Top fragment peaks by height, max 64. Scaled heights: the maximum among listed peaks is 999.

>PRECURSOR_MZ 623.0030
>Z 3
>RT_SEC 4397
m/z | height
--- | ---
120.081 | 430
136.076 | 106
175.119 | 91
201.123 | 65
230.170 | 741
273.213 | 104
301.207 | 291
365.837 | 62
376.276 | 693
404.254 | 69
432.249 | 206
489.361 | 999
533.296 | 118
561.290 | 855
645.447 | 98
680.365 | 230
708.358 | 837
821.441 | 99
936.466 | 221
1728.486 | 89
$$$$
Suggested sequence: (+229.16)-AMEFLDGDNGVLK(+229.16)
Reliability: very high, 99%
PTMs: a TMT 6/10/11-plex tag on the N-terminus and a TMT 6/10/11-plex tag on K13
Calculated monoisotopic mass: 1865.9963 Da
Precursor error: -4.9 ppm
Explained intensity: 94%
Cleavages seen: 9 of 12
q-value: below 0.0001
From protein: Copine-3 (cpne1, A0A8M2BH47)
Residues: 468-480
Fragment annotation:
- 120.081: immonium F
- 230.170: cleaved tag
- 273.213: a1+
- 301.207: b1+
- 376.276: y1+
- 404.254: a2+
- 432.249: b2+
- 489.361: y2+
- 533.296: a3+
- 561.290: b3+
- 645.447: y4+
- 680.365: a4+
- 708.358: b4+
- 821.441: b5+
- 936.466: b6+

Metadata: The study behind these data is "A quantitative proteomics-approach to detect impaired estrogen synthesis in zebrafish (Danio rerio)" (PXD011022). The analysed material came from Danio rerio. Experimental condition: material: testis; time: 21 days exposure. The digestion used trypsin. Recorded on Q Exactive.